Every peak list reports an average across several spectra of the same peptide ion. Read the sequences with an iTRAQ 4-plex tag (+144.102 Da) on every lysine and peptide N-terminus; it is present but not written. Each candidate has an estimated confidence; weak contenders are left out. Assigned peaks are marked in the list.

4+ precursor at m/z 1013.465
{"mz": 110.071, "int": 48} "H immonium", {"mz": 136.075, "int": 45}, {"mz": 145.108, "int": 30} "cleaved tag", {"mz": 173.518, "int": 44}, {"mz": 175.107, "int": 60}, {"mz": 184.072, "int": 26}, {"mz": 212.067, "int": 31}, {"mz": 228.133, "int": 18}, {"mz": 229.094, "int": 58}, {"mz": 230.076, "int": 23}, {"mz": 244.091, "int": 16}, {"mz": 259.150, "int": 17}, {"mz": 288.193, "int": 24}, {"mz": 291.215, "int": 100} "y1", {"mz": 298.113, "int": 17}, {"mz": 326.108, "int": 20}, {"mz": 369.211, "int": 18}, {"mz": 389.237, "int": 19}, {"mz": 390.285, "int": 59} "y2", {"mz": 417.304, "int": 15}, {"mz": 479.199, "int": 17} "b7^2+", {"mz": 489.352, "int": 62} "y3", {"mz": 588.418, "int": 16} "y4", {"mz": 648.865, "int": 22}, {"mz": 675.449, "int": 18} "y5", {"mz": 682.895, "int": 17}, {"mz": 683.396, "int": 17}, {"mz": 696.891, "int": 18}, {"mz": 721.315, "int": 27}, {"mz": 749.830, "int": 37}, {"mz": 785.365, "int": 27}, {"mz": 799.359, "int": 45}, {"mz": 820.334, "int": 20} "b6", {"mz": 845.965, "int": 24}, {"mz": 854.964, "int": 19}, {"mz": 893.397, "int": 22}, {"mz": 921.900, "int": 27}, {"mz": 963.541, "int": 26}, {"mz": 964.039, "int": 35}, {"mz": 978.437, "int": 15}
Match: MNNNSDHLQQNGVMNLNS[+79.9663]NNVENNNNNNSVVVK
Estimated confidence: low, 50%
Other contenders: MNNNSDHLQQNGVMNLNSNNVENNNNNNS[+79.9663]VVVK - very low, 5%

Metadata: The sample under study is from Plasmodium falciparum. Peptide fragmentation: HCD.